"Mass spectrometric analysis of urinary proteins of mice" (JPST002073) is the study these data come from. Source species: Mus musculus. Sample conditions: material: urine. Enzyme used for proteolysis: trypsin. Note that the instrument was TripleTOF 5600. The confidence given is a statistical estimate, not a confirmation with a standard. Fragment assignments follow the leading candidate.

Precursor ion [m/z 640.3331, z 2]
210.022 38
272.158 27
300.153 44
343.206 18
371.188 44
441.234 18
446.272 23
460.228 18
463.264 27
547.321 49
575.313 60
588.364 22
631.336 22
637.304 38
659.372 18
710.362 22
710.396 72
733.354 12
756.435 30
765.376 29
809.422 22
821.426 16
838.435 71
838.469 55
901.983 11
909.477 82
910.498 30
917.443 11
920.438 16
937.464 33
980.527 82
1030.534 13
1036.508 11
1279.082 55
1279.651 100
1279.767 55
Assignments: 272.158 = a3, 300.153 = b3, 371.188 = b4, 446.272 = y4, 547.321 = y5, 631.336 = parent-H2O²⁺, 710.396 = y6, 733.354 = b7, 821.426 = y7-NH3, 838.435 = y7, 909.477 = y8, 917.443 = b9-H2O, 980.527 = y9, 1030.534 = b10-H2O
Best match: ADLAAQYTTIGR - 0.99
Elemental formula: C55H90N16O19 | Matched intensity: 44% | Backbone bonds with an ion: 6 of 11 | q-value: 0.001 | Protein: N-sulfoglucosamine sulfohydrolase (Sgsh, Q9JHK6) | Taxon: Mus musculus